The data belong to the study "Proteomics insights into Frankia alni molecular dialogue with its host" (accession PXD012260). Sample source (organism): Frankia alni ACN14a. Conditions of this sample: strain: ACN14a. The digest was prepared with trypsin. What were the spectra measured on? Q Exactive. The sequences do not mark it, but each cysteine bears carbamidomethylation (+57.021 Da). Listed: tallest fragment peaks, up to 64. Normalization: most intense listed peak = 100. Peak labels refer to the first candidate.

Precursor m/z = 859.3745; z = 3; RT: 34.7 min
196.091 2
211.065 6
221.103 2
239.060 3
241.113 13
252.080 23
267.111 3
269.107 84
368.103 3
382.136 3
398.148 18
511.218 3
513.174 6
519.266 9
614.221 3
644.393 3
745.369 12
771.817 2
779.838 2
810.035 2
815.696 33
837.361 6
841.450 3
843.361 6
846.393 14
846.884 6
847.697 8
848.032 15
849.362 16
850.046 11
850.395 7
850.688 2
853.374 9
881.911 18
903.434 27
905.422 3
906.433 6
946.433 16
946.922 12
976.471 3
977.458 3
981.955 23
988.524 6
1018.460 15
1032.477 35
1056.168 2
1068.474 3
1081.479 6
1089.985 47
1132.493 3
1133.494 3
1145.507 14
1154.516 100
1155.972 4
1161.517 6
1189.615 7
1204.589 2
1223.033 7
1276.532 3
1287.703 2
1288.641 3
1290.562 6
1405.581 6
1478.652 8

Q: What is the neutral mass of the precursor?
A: Take the m/z, subtract 1.00728, multiply what remains by 3, and you get 2575.102 Da.

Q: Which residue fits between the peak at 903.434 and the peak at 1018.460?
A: Gap of 115.026 observed, consistent with residue mass 115.027 for aspartate (D).

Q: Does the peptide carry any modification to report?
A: Nope.

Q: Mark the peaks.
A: y4 (519.266) | y6 (745.369) | y8 (903.434) | y9 (1018.460) | y10 (1133.494) | y13 (1478.652) | y15 2+ (846.393) | y16 2+ (881.911) | y17 2+ (946.433) | y18 2+ (981.955) | y19 2+ (1032.477) | y20 2+ (1089.985) | y21 2+ (1154.516) | y22 2+ (1223.033) | y22 3+ (815.696) | b2 (269.107) | b3 (398.148) | b4 (513.174) | b5 (614.221) | b14 2+ (779.838) | b15 2+ (837.361) | y20-NH3 2+ (1081.479) | y21-H2O 2+ (1145.507) | a2 (241.113) | parent-H2O 3+ (853.374) | int. HE (267.111) | int. HED (382.136)

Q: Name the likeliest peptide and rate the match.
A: MHEDTAEAGRPFTDDGTPESAWR
Estimated confidence: 99%